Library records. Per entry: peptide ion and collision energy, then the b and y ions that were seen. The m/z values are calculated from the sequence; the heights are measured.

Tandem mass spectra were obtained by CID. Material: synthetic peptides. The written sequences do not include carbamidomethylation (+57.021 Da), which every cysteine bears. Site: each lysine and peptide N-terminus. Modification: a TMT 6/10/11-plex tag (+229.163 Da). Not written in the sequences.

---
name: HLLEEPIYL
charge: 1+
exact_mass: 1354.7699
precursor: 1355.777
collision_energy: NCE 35
data:
- [480.313, 13, "b_2"]
- [593.397, 16, "b_3"]
- [722.440, 38, "b_4"]
- [851.482, 100, "b_5"]
- [948.535, 9, "b_6"]
- [989.555, 1, "y_8"]
- [1061.619, 34, "b_7"]
- [1224.683, 47, "b_8"]

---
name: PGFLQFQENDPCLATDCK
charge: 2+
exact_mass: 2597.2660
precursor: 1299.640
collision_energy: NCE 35
data:
- [531.313, 6, "b_3"]
- [536.306, 22, "y_2"]
- [644.397, 7, "b_4"]
- [651.333, 4, "y_3"]
- [752.381, 7, "y_4"]
- [772.456, 12, "b_5"]
- [823.418, 6, "y_5"]
- [919.524, 8, "b_6"]
- [936.502, 5, "y_6"]
- [1047.583, 8, "b_7"]
- [1096.533, 1, "y_7"]
- [1176.625, 13, "b_8"]
- [1193.586, 100, "y_8"]
- [1308.613, 2, "y_9"]
- [1405.695, 83, "b_10"]
- [1422.656, 5, "y_10"]
- [1551.698, 4, "y_11"]
- [1662.778, 4, "b_12"]
- [1679.757, 2, "y_12"]
- [1775.862, 3, "b_13"]
- [1826.825, 4, "y_13"]
- [1846.900, 3, "b_14"]
- [1947.947, 1, "b_15"]
- [1954.884, 1, "y_14"]

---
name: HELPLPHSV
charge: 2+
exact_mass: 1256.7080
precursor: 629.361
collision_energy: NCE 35
data:
- [205.118, 1, "y_2"]
- [342.177, 3, "y_3"]
- [367.229, 3, "b_1"]
- [410.250, 4, "b_5²⁺"]
- [439.230, 33, "y_4"]
- [458.776, 6, "b_6²⁺"]
- [496.272, 9, "b_2"]
- [527.306, 61, "b_7²⁺"]
- [552.314, 1, "y_5"]
- [570.822, 28, "b_8²⁺"]
- [609.356, 28, "b_3"]
- [649.367, 12, "y_6"]
- [706.409, 3, "b_4"]
- [762.451, 6, "y_7"]
- [819.493, 100, "b_5"]
- [891.493, 1, "y_8"]
- [916.545, 3, "b_6"]

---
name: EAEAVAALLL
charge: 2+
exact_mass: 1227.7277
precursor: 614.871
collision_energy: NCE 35
data:
- [245.186, 40, "y_2"]
- [429.307, 40, "y_4"]
- [800.435, 60, "b_6"]
- [871.472, 60, "b_7"]
- [984.556, 100, "b_8"]

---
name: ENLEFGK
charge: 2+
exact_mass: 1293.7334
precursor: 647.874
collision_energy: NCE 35
data:
- [359.213, 37, "b_1"]
- [376.276, 19, "y_1"]
- [433.297, 44, "y_2"]
- [473.256, 43, "b_2"]
- [580.366, 100, "y_3"]
- [586.340, 37, "b_3"]
- [709.408, 59, "y_4"]
- [715.382, 93, "b_4"]
- [822.492, 31, "y_5"]
- [862.451, 28, "b_5"]
- [919.472, 23, "b_6"]
- [936.535, 55, "y_6"]

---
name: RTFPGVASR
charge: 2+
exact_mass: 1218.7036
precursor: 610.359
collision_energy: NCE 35
data:
- [175.119, 15, "y_1"]
- [245.143, 8, "y_5²⁺"]
- [262.151, 6, "y_2"]
- [333.188, 7, "y_3"]
- [366.224, 2, "b_4²⁺"]
- [367.203, 2, "y_7²⁺"]
- [386.271, 36, "b_1"]
- [394.734, 8, "b_5²⁺"]
- [417.727, 2, "y_8²⁺"]
- [432.257, 10, "y_4"]
- [444.269, 15, "b_6²⁺"]
- [479.787, 18, "b_7²⁺"]
- [487.319, 10, "b_2"]
- [489.278, 7, "y_5"]
- [523.303, 56, "b_8²⁺"]
- [586.331, 66, "y_6"]
- [634.387, 17, "b_3"]
- [731.440, 4, "b_4"]
- [733.399, 30, "y_7"]
- [788.462, 10, "b_5"]
- [834.447, 100, "y_8"]
- [887.530, 14, "b_6"]
- [958.567, 24, "b_7"]
- [1045.599, 70, "b_8"]

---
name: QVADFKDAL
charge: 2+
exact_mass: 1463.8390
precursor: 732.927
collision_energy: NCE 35
data:
- [358.229, 13, "b_1"]
- [457.297, 8, "b_2"]
- [528.334, 4, "b_3"]
- [574.347, 7, "b_6²⁺"]
- [631.861, 100, "b_7²⁺"]
- [643.361, 44, "b_4"]
- [667.379, 19, "b_8²⁺"]
- [675.424, 8, "y_4"]
- [790.430, 2, "b_5"]
- [822.492, 42, "y_5"]
- [937.519, 8, "y_6"]
- [1008.556, 14, "y_7"]
- [1107.625, 16, "y_8"]

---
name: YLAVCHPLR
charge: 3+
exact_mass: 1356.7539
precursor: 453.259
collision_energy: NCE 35
data:
- [175.119, 8, "y_1"]
- [193.132, 1, "y_3²⁺"]
- [261.661, 12, "y_4²⁺"]
- [288.203, 2, "y_2"]
- [341.676, 17, "y_5²⁺"]
- [385.256, 100, "y_3"]
- [391.211, 7, "y_6²⁺"]
- [393.234, 3, "b_1"]
- [426.729, 2, "y_7²⁺"]
- [483.271, 1, "y_8²⁺"]
- [487.260, 14, "b_6²⁺"]
- [506.318, 10, "b_2"]
- [522.315, 49, "y_4"]
- [535.786, 1, "b_7²⁺"]
- [577.355, 52, "b_3"]
- [592.328, 6, "b_8²⁺"]
- [676.423, 46, "b_4"]
- [682.345, 26, "y_5"]
- [781.414, 3, "y_6"]
- [836.454, 34, "b_5"]

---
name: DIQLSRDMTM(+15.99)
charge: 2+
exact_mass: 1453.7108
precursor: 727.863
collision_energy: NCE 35
data:
- [345.197, 40, "b_1"]
- [529.296, 80, "b_7²⁺"]
- [645.340, 100, "b_9²⁺"]
- [699.424, 60, "b_4"]
- [1110.528, 20, "y_9"]

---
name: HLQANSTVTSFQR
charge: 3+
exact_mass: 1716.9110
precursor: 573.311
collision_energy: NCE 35
data:
- [175.119, 3, "y_1"]
- [303.178, 4, "y_2"]
- [304.690, 22, "b_3²⁺"]
- [319.666, 3, "y_5²⁺"]
- [340.208, 18, "b_4²⁺"]
- [367.229, 8, "b_1"]
- [369.201, 3, "y_6²⁺"]
- [397.230, 49, "b_5²⁺"]
- [419.725, 1, "y_7²⁺"]
- [440.746, 21, "b_6²⁺"]
- [450.246, 13, "y_3"]
- [463.241, 3, "y_8²⁺"]
- [480.313, 10, "b_2"]
- [491.269, 10, "b_7²⁺"]
- [520.262, 4, "y_9²⁺"]
- [537.278, 30, "y_4"]
- [540.804, 31, "b_8²⁺"]
- [555.781, 45, "y_10²⁺"]
- [591.327, 17, "b_9²⁺"]
- [608.372, 16, "b_3"]
- [619.810, 4, "y_11²⁺"]
- [634.843, 5, "b_10²⁺"]
- [638.326, 100, "y_5"]
- [676.352, 3, "y_12²⁺"]
- [679.409, 9, "b_4"]
- [708.378, 1, "b_11²⁺"]
- [737.394, 39, "y_6"]
- [772.407, 17, "b_12²⁺"]
- [793.452, 8, "b_5"]
- [838.442, 18, "y_7"]
- [880.484, 3, "b_6"]
- [925.474, 12, "y_8"]
- [981.531, 3, "b_7"]
- [1039.517, 4, "y_9"]
- [1110.554, 3, "y_10"]

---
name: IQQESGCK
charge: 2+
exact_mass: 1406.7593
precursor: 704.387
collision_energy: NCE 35
data:
- [343.254, 55, "b_1"]
- [376.276, 48, "y_1"]
- [405.205, 3, "y_5²⁺"]
- [471.313, 59, "b_2"]
- [533.263, 21, "y_7²⁺"]
- [536.306, 21, "y_2"]
- [593.328, 31, "y_3"]
- [599.371, 45, "b_3"]
- [680.360, 97, "y_4"]
- [728.414, 59, "b_4"]
- [809.402, 31, "y_5"]
- [815.446, 21, "b_5"]
- [872.468, 10, "b_6"]
- [937.461, 55, "y_6"]
- [1032.498, 24, "b_7"]
- [1065.520, 100, "y_7"]

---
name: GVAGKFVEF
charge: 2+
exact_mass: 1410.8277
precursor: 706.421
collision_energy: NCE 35
data:
- [287.192, 7, "b_1"]
- [386.260, 11, "b_2"]
- [436.292, 14, "b_5²⁺"]
- [457.297, 7, "b_3"]
- [509.826, 42, "b_6²⁺"]
- [514.319, 2, "b_4"]
- [559.360, 60, "b_7²⁺"]
- [623.882, 100, "b_8²⁺"]
- [871.577, 2, "b_5"]
- [898.524, 2, "y_5"]
- [955.545, 11, "y_6"]
- [1018.645, 2, "b_6"]
- [1026.582, 18, "y_7"]
- [1117.713, 1, "b_7"]
- [1125.651, 4, "y_8"]

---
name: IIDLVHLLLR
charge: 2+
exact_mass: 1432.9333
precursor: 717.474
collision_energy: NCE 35
data:
- [288.203, 2, "y_2"]
- [326.219, 2, "y_5²⁺"]
- [343.254, 29, "b_1"]
- [401.287, 6, "y_3"]
- [456.338, 12, "b_2"]
- [460.792, 43, "b_6²⁺"]
- [489.808, 8, "y_8²⁺"]
- [514.371, 9, "y_4"]
- [517.334, 43, "b_7²⁺"]
- [546.350, 7, "y_9²⁺"]
- [571.365, 100, "b_3"]
- [573.876, 24, "b_8²⁺"]
- [630.418, 15, "b_9²⁺"]
- [651.430, 26, "y_5"]
- [684.449, 17, "b_4"]
- [750.498, 8, "y_6"]
- [783.518, 35, "b_5"]
- [863.583, 84, "y_7"]
- [920.577, 9, "b_6"]
- [978.609, 31, "y_8"]
- [1033.661, 5, "b_7"]
- [1091.693, 53, "y_9"]
- [1146.745, 8, "b_8"]
- [1259.829, 12, "b_9"]